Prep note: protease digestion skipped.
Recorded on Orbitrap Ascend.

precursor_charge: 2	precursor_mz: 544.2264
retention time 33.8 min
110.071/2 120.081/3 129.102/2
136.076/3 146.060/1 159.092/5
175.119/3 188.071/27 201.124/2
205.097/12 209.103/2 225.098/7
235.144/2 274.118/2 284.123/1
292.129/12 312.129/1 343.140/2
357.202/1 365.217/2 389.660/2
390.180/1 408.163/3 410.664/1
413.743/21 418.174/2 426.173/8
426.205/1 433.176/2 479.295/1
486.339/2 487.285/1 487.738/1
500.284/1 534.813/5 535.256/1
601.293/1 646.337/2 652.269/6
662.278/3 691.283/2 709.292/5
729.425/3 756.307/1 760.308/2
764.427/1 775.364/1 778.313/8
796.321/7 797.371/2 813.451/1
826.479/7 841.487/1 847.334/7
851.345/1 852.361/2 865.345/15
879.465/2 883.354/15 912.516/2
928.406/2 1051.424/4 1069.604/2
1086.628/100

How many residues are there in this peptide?
Its length is 10 residues.

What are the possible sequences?
SHSNPEGSSW
Posterior probability: 99%

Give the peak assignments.
110.071 -> H immonium | 159.092 -> W immonium | 205.097 -> y1 | 225.098 -> b2 | 274.118 -> y2-H2O | 284.123 -> PEG internal | 292.129 -> y2 | 312.129 -> b3 | 389.660 -> b8-H2O^2 | 408.163 -> b4-H2O | 418.174 -> y4-H2O | 426.173 -> b4 | 433.176 -> b9-H2O^2 | 652.269 -> b6 | 662.278 -> y6 | 691.283 -> b7-H2O | 709.292 -> b7 | 778.313 -> b8-H2O | 796.321 -> b8 | 865.345 -> b9-H2O | 883.354 -> b9

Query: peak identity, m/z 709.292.
At m/z 709.292 the ion is b7, which denotes the first 7 residues (SHSNPEG), charge 1+.